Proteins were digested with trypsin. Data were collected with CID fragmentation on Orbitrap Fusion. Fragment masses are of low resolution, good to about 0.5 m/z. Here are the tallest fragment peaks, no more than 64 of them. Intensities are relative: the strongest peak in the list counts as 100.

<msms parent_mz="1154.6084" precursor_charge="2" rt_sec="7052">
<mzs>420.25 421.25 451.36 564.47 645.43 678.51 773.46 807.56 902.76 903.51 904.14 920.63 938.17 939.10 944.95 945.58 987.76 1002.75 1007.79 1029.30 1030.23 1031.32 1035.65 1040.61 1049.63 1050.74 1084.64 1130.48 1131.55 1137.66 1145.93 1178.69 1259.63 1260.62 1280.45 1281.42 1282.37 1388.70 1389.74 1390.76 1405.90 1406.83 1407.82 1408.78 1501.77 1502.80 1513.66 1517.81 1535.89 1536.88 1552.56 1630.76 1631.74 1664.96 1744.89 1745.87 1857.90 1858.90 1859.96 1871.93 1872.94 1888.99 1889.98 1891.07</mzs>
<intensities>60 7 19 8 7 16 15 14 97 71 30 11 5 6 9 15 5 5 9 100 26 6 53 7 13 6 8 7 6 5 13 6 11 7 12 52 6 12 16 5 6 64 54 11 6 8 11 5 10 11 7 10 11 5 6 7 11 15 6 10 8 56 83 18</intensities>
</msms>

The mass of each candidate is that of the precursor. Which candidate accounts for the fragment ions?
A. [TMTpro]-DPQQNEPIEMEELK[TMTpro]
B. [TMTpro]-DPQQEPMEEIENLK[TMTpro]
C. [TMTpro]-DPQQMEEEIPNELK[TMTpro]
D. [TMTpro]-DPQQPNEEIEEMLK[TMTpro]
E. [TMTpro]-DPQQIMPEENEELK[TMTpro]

B, peptide [TMTpro]-DPQQEPMEEIENLK[TMTpro]. Matched ions (b and y): 10 for A, 22 for B, 13 for C, 10 for D and 10 for E.

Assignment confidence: 0.99
Explained peaks: 420.25 [b1]; 421.25 [b1 M+1]; 451.36 [y1]; 564.47 [y2]; 645.43 [b3]; 678.51 [y3]; 773.46 [b4]; 807.56 [y4]; 920.63 [y5]; 944.95 [y13^2]; 1049.63 [y6]; 1050.74 [y6 M+1]; 1130.48 [b7]; 1131.55 [b7 M+1]; 1145.93 [parent-18^2]; 1178.69 [y7]; 1259.63 [b8]; 1260.62 [b8 M+1]; 1388.70 [b9]; 1389.74 [y9-17]; 1390.76 [y9-17 M+1]; 1406.83 [y9]; 1407.82 [y9 M+1]; 1501.77 [b10]; 1517.81 [y10-18]; 1535.89 [y10]; 1536.88 [y10 M+1]; 1630.76 [b11]; 1631.74 [b11 M+1]; 1744.89 [b12]; 1745.87 [b12 M+1]; 1857.90 [b13]; 1858.90 [b13 M+1]; 1871.93 [y13-17]; 1872.94 [y13-17 M+1]; 1888.99 [y13]